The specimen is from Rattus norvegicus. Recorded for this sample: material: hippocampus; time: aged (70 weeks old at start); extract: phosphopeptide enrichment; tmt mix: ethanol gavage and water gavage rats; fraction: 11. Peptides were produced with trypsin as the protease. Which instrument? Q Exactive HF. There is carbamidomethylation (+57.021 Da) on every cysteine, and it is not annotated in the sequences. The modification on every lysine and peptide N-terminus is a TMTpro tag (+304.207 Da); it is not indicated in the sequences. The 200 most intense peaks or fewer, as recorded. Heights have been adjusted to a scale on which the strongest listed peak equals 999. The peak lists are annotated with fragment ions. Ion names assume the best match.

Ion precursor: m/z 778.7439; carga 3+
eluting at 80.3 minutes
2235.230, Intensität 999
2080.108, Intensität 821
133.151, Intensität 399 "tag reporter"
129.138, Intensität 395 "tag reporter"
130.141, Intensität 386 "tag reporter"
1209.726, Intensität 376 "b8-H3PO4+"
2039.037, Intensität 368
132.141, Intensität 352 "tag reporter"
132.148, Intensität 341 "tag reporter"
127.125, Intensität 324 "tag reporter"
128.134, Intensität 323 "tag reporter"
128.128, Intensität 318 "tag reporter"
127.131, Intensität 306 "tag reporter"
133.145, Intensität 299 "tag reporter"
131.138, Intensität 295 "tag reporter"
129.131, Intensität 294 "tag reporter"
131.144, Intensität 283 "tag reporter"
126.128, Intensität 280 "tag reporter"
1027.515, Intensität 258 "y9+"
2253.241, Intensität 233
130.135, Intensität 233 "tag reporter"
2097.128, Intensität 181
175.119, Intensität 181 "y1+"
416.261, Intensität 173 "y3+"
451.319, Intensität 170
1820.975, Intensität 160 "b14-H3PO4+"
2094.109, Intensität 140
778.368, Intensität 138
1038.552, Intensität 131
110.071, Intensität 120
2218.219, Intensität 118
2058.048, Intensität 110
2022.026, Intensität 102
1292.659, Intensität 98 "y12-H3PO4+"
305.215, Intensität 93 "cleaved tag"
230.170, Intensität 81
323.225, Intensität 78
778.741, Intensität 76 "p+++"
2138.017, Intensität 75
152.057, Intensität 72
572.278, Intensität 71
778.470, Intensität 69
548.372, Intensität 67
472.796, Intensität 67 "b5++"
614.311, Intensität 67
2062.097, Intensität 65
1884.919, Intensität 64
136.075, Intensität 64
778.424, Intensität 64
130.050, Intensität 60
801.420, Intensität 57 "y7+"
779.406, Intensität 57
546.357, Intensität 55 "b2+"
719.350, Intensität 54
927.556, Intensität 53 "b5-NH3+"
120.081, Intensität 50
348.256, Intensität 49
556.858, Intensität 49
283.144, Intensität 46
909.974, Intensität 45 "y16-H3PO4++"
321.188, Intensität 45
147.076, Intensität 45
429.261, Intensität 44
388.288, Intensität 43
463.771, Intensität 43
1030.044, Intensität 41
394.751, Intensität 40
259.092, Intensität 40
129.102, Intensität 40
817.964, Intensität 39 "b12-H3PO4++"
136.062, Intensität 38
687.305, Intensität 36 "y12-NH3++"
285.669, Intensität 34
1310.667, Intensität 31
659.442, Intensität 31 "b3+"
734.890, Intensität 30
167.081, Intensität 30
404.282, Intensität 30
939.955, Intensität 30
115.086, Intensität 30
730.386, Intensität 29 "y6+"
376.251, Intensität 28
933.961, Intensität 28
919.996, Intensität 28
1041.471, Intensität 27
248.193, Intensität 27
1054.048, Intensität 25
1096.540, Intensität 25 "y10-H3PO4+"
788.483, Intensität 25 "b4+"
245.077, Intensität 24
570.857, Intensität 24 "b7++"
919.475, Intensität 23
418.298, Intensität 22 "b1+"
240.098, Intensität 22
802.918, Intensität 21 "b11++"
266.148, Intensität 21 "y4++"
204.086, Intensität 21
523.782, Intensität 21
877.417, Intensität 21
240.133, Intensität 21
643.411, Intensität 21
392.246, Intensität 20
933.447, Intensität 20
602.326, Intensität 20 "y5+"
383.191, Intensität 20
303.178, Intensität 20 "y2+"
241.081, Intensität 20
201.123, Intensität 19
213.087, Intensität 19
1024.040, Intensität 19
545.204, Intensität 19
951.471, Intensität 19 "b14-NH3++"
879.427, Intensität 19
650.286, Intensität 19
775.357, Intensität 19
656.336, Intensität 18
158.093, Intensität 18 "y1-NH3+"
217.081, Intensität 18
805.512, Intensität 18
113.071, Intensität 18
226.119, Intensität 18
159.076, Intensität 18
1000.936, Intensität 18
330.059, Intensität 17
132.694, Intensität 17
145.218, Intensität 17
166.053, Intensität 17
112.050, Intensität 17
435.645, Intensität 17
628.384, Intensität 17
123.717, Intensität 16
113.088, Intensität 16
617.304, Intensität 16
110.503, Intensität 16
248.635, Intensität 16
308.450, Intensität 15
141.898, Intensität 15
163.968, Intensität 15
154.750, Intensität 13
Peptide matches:
1. LQLERPVS[+79.9663]PEAQADLQR (99%)
PTMs: phosphorylation on S8
Chemical formula: C91[13C]7H166N27[15N]2O34P
Theoretical neutral mass: 2333.2065 Da
Precursor mass error: +1.4 ppm
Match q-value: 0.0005
Source protein: NHS like 3 (Nhsl3, A0A8I6B5N9)
Location: 964-980
Measured neutral mass: 2333.210 Da
Order not shown by the fragments: P6-V7, P9-E10